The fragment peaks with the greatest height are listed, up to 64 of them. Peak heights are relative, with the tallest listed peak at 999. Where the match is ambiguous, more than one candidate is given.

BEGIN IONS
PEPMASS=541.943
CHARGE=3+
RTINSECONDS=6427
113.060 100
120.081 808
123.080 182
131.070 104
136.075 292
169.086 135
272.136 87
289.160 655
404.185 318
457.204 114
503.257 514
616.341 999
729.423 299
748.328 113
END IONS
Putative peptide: YQGLGNDFILVDNR
Est. probability: 0.90
Molecular formula: C72H110N20O23
Cleavages seen: 6 of 13
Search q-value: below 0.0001
Species: Chlamydomonas reinhardtii
Order taken from the database: Y1-D7, N13-R14
Peak annotations: {"120.081": "Imm-F", "136.075": "Imm-Y", "272.136": "y2-NH3", "289.160": "y2", "404.185": "y3", "503.257": "y4", "616.341": "y5", "729.423": "y6", "748.328": "b7"}

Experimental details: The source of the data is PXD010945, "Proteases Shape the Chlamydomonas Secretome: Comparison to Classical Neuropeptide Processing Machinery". The sample was sourced from Chlamydomonas reinhardtii. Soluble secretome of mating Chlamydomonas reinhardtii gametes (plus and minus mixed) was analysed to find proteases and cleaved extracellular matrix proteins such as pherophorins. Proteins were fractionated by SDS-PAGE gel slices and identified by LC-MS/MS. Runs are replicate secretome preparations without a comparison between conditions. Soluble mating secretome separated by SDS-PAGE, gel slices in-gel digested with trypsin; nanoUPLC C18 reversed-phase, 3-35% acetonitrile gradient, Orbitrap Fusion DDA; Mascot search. Experimental condition: material: soluble secretome of mating gametes; extract: SDS-PAGE gel slice, tryptic digest. enzyme=trypsin. Spectra were acquired on Orbitrap Fusion.